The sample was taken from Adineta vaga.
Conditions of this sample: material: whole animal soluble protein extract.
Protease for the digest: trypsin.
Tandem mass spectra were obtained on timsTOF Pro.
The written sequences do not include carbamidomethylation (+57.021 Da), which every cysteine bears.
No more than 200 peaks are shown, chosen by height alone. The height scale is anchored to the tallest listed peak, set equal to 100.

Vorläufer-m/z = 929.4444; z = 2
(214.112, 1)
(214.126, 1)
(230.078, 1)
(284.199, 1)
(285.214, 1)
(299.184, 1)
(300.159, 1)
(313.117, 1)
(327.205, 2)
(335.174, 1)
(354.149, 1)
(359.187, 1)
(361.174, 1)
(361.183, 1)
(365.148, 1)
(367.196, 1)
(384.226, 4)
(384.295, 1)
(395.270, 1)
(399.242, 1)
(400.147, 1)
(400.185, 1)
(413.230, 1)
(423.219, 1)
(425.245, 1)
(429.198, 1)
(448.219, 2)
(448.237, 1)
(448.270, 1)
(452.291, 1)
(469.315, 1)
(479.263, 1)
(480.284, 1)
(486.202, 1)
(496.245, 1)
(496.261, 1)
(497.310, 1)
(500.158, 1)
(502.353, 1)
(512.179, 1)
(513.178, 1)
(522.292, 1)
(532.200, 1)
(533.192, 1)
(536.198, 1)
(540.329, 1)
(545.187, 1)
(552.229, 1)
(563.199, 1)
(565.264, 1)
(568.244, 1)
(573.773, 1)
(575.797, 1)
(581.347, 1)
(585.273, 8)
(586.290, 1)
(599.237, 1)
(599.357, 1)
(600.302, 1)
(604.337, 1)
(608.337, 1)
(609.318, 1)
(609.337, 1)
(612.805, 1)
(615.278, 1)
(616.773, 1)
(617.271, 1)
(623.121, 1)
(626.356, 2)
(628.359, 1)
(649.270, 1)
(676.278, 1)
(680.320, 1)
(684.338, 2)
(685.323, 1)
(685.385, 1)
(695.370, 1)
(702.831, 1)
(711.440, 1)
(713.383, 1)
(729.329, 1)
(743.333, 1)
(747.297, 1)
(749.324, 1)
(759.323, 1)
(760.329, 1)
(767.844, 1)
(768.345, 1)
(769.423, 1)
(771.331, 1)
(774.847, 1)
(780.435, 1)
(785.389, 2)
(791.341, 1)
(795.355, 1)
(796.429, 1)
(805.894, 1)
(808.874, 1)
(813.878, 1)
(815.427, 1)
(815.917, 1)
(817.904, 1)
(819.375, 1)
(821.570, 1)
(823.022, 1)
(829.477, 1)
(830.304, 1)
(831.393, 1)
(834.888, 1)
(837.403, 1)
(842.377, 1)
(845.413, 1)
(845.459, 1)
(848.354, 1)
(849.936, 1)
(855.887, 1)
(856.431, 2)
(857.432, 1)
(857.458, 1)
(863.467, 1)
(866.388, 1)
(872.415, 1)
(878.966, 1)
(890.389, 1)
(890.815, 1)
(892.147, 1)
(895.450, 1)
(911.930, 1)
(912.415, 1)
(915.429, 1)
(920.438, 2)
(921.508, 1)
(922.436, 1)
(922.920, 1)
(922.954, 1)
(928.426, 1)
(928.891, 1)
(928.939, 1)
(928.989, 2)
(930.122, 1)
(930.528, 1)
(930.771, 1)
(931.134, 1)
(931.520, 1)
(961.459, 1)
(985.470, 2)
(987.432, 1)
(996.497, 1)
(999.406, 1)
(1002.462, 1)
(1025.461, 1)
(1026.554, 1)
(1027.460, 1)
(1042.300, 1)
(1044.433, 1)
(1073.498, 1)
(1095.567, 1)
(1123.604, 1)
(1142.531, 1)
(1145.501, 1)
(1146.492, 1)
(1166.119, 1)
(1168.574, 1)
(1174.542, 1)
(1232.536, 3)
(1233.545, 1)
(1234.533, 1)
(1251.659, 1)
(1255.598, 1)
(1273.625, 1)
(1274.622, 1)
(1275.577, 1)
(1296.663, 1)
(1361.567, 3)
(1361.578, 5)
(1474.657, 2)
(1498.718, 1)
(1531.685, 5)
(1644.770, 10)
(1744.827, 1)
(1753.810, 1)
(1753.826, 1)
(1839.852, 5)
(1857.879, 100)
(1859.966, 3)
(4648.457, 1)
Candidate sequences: {"NVLGIESCEATVHSGER": "very strong"}
Modifications: only the fixed ones
Bonds covered: 15 of 16
Precursor neutral mass: 1856.874 Da
Order taken from the database: G15-E16
Annotation: [(1857.879, "prec+"), (1644.770, "y15+"), (585.273, "y5+"), (1361.578, "y12+"), (1531.685, "y14+"), (384.226, "b4+"), (1232.536, "y11+"), (785.389, "y7+"), (856.431, "y8+"), (448.219, "y4+"), (684.338, "y6+"), (1474.657, "y13+"), (626.356, "b6+"), (920.438, "prec-H2O++"), (985.470, "y9+"), (327.205, "b3+"), (497.310, "b5+"), (857.432, "y8+ M+1"), (469.315, "a5+"), (1145.501, "y10+"), (617.271, "y11++ M+1"), (1002.462, "b9+"), (608.337, "b6-H2O+"), (367.196, "b4-NH3+"), (1233.545, "y11+ M+1"), (1174.542, "b11+"), (1073.498, "b10+"), (616.773, "y11++"), (695.370, "b7-H2O+"), (1255.598, "b12-H2O+"), (609.337, "b6-H2O+ M+1"), (813.878, "y15-H2O++"), (685.385, "a7+"), (1273.625, "b12+"), (713.383, "b7+"), (300.159, "internal-GIE"), (609.318, "b6-NH3+"), (480.284, "b5-NH3+"), (284.199, "internal-LGI"), (872.415, "y16++"), (1274.622, "b12+ M+1"), (729.329, "y13-NH3++"), (842.377, "b16++"), (568.244, "y5-NH3+"), (361.183, "y3+")]